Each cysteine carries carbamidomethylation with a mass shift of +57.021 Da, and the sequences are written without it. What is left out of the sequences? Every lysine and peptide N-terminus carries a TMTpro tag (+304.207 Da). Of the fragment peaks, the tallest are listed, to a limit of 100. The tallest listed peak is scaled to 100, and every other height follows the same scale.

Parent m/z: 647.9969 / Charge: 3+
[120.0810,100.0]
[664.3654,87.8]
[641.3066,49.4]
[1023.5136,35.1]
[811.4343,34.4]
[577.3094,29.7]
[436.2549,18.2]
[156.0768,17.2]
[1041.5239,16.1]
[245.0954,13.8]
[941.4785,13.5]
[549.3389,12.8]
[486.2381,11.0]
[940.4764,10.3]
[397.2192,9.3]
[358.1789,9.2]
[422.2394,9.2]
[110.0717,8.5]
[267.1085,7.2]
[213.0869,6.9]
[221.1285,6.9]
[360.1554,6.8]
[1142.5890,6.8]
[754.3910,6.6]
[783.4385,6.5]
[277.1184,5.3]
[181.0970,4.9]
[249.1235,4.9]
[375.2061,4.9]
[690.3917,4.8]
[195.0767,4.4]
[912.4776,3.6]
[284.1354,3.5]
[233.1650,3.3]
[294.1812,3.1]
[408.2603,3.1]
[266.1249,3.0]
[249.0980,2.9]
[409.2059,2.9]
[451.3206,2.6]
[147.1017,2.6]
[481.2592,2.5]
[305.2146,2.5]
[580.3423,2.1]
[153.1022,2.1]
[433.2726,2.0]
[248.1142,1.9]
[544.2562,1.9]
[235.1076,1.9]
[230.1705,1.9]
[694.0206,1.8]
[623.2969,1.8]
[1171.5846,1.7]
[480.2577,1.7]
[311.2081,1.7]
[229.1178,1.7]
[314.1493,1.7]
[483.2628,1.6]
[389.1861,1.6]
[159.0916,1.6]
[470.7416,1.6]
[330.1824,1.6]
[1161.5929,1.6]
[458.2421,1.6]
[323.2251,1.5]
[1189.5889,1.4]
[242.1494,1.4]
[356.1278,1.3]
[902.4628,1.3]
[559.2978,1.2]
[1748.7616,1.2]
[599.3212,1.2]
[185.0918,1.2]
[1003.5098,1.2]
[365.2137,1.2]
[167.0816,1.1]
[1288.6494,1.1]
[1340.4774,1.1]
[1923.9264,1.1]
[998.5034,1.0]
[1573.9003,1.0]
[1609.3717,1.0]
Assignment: MLDFETFLPM[+15.9949]LQH
Conf.: secure
Mods: oxidation on M10 | Chemical formula: C83[13C]7H137N17[15N]2O24S2 | Explained intensity: 81% | Organism: Python bivittatus | Stretches of unproven order: none
Annotation:
110.0717	imm. H
120.0810	imm. F
156.0768	y(1)
221.1285	internal TF-CO
229.1178	internal LD
242.1494	internal LQ
245.0954	internal PM[+15.9949]
249.1235	internal TF
266.1249	y(2)-H2O
267.1085	y(2)-NH3
277.1184	internal FE
284.1354	y(2)
305.2146	cleaved tag
358.1789	internal LPM[+15.9949]
389.1861	internal M[+15.9949]LQ
397.2192	y(3)
408.2603	a(1)
436.2549	b(1)
480.2577	y(4)-CH4SO
486.2381	internal PM[+15.9949]LQ
544.2562	y(4)
549.3389	b(2)
577.3094	y(5)-CH4SO
641.3066	y(5)
664.3654	b(3)
690.3917	y(6)-CH4SO
754.3910	y(6)
783.4385	a(4)
811.4343	b(4)
912.4776	a(5)
940.4764	b(5)
1023.5136	b(6)-H2O
1041.5239	b(6)

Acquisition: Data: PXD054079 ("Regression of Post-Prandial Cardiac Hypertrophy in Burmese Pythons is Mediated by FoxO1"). In terms of species, the sample is from Python bivittatus. Experimental condition: material: heart ventricle tissue; mixed: pooled feeding timepoints (TMT multiplex). Enzyme: trypsin. Analysis was carried out on Q Exactive HF-X. Processing: isotope clusters collapsed and converted to charge 1; other peaks left as measured.